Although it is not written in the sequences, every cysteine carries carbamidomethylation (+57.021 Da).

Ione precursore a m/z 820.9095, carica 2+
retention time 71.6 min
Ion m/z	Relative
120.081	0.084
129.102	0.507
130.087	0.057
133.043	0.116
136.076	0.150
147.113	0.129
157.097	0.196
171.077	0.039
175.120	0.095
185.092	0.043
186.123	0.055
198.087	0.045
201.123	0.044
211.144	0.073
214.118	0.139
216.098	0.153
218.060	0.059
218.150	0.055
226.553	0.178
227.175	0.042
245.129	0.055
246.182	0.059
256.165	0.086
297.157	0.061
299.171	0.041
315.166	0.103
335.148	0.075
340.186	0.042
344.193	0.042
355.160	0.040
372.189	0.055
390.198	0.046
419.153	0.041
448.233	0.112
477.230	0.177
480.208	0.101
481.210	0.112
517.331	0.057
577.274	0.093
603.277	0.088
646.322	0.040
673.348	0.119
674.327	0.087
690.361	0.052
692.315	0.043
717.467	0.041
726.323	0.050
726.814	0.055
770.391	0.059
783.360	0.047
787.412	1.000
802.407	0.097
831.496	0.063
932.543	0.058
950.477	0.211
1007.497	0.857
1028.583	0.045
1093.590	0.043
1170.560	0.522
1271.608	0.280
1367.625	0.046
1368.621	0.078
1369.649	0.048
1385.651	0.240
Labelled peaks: 787.412 y6, 1007.497 y8, 1170.560 y9, 129.102 a2, 1271.608 y10, 1385.651 y11, 950.477 y7, 157.097 b2, 216.098 internal NT, 136.076 imm Y, 214.118 internal VN, 133.043 imm C(cam), 448.233 y3, 481.210 internal YGYP, 315.166 internal VNT, 175.120 y1, 577.274 y4, 256.165 b3, 1368.621 y11-NH3, 335.148 y2, 211.144 internal PI, 297.157 internal VNT-H2O, 770.391 y6-NH3, 186.123 internal VN-CO, 690.361 y5, 198.087 internal NT-H2O, 340.186 internal PIE
Call: GVVNTYGYPIELCR
P(correct): 99%
Mass error: +1.0 ppm
Explained intensity: 70%
Bond coverage: 12 of 13
Source protein: PDZ domain-containing protein (Ferpe_0387, H9UAI4)
Position in protein: 463-476
Taxon: Fervidobacterium pennivorans
Specificity: one end was not made by the enzyme

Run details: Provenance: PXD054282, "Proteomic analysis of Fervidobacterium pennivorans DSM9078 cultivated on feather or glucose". Taxonomy: Fervidobacterium pennivorans DSM 9078. Experimental condition: strain: DSM 9078; genome: CP003260. The digest was prepared with trypsin. Mass spectrometer: Orbitrap Exploris 480.